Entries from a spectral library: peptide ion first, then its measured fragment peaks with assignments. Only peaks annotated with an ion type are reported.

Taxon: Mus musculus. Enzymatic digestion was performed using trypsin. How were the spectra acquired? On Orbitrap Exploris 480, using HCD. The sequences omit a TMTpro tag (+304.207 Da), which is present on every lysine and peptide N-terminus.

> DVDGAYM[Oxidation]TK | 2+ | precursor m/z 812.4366
* (305.215 12) = cleaved tag
* (420.243 36) = b1
* (451.322 34) = y1
* (491.319 8) = a2
* (519.313 9) = b2
* (535.345 7) = y2-NH3
* (552.371 22) = y2
* (634.341 51) = b3
* (635.409 22) = y3-CH4SO
* (691.364 14) = b4
* (699.409 9) = y3
* (734.404 12) = a5
* (762.400 39) = b5
* (780.436 100) = precursor-CH4SO++
* (798.473 17) = y4-CH4SO
* (869.513 6) = y5-CH4SO
* (897.469 45) = a6
* (925.464 26) = b6
* (926.533 33) = y6-CH4SO
* (990.532 8) = y6
* (1008.502 14) = b7-CH4SO
* (1041.558 14) = y7-CH4SO
* (1109.549 8) = b8-CH4SO
* (1140.628 14) = y8-CH4SO
Confidence: very high, 99%